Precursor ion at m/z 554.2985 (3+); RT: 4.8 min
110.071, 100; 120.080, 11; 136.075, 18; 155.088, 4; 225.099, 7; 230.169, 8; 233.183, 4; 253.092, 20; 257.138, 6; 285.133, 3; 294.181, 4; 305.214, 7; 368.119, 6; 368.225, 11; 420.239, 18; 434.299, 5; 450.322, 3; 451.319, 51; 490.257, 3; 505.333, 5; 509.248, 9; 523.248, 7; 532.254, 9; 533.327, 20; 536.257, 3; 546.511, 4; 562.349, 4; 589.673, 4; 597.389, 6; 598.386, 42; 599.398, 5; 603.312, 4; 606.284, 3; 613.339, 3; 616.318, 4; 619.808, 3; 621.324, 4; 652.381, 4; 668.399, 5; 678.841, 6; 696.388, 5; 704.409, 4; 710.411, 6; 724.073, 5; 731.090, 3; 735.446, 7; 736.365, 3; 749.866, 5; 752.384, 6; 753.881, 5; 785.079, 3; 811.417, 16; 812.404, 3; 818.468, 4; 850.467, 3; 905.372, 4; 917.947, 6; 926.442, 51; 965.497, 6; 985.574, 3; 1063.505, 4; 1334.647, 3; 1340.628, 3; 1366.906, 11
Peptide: [TMTpro]-DLYDDHFK[TMTpro] (near certain)
Modified residues: a TMTpro tag on the N-terminus and a TMTpro tag on K8 | Elemental formula: C64[13C]14H115N13[15N]4O22 | Calculated mass: 1659.8754 Da | Intensity explained: 73% | Backbone bonds with an ion: 7 of 7 | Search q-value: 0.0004 | Protein: E3 ubiquitin-protein ligase HECTD1 (HECTD1, Q9ULT8) | Position in protein: 839-846 | Protein's organism: Homo sapiens | Precursor neutral mass: 1659.874 Da | Order not shown by the fragments: none
Fragment ions:
110.071  Imm-H
926.442  b5
451.319  y1
598.386  y2
533.327  b2
253.092  int(DH)
136.075  Imm-Y
420.239  b1
811.417  b4
120.080  Imm-F
368.225  y3^2
532.254  b6^2
225.099  int(DH-CO)
305.214  cleaved tag
735.446  y3
523.248  b6-H2O^2
368.119  int(DDH)
257.138  int(HF-CO)
965.497  y5
696.388  b3
505.333  a2
434.299  y1-NH3
668.399  a3
1063.505  b6
621.324  y7^2
850.467  y4
285.133  int(HF)

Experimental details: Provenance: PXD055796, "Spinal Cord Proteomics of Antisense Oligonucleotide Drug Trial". Sampled organism(s): Homo sapiens. Sample details: run type: fraction series; material: spinal cord tissue; extract: high-pH reversed-phase peptide fraction; fraction: 62. Peptides were generated by digestion with trypsin. Tandem mass spectra were obtained on Orbitrap Astral by means of HCD fragmentation.